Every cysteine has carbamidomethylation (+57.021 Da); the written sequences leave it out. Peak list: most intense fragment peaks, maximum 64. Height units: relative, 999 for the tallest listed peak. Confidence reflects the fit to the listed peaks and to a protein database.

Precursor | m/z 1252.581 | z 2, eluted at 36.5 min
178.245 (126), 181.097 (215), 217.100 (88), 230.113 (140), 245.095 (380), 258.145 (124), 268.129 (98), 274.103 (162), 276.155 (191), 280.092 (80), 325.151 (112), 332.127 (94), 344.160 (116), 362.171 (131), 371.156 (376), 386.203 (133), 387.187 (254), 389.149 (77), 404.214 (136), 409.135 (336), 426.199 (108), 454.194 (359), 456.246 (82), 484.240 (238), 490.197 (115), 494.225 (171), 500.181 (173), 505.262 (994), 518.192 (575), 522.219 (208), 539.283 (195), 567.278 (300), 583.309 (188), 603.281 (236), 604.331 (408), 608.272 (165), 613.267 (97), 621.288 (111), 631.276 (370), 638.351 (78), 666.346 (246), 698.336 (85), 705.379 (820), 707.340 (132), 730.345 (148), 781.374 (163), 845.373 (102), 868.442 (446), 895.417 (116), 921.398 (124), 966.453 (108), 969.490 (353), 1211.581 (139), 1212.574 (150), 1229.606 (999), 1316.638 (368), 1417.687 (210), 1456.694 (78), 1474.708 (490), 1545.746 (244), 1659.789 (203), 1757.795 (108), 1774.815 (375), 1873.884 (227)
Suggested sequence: M(+15.99)PSGEIVDNAGTSPYTYTVTQEK [very high]
Mods: oxidation on M1
Calculated mass: 2503.1425 Da
Share of listed intensity explained: 86%
Backbone bonds with an ion: 19 of 22
Stretches of unproven order: M1-P2, P14-Y15, E22-K23
Peak labels:
| m/z | ion |
|---|---|
| 276.155 | y2 +EK |
| 404.214 | y3 +Q |
| 505.262 | y4 +T |
| 604.331 | y5 +V |
| 705.379 | y6 +T |
| 868.442 | y7 +Y |
| 969.490 | y8 +T |
| 1229.606 | y10 +PY |
| 1316.638 | y11 +S |
| 1417.687 | y12 +T |
| 1474.708 | y13 +G |
| 1545.746 | y14 +A |
| 1659.789 | y15 +N |
| 1774.815 | y16 +D |
| 1873.884 | y17 +V |
| 245.095 | b2 +M(+15.99)P |
| 332.127 | b3 +S |
| 389.149 | b4 +G |
| 518.192 | b5 +E |
| 631.276 | b6 +I |
| 730.345 | b7 +V |
| 845.373 | b8 +D |
| 258.145 | y2-18 |
| 386.203 | y3-18 |
| 387.187 | y3-17 |
| 1212.574 | y10-17 |
| 1456.694 | y13-18 |
| 1757.795 | y16-17 |
| 181.097 | b2-64 |
| 268.129 | b3-64 |
| 325.151 | b4-64 |
| 454.194 | b5-64 |
| 500.181 | b5-18 |
| 567.278 | b6-64 |
| 613.267 | b6-18 |
| 666.346 | b7-64 |
| 781.374 | b8-64 |
| 895.417 | b9-64 |
| 966.453 | b10-64 |
| 217.100 | a2 |
| 490.197 | a5 |
| 603.281 | a6 |
| 230.113 | internal TQ |
| 274.103 | internal SGE |
| 344.160 | internal PYT-18 |
| 362.171 | internal PYT |
| 371.156 | internal PSGE |
| 484.240 | internal PSGEI |
| 583.309 | internal PSGEIV |

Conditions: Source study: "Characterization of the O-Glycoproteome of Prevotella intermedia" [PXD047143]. Taxon: Prevotella intermedia ATCC 25611 = DSM 20706. Experimental condition: strain: ATCC 25611. Enzyme used for proteolysis: trypsin. Instrument | Orbitrap Fusion Lumos.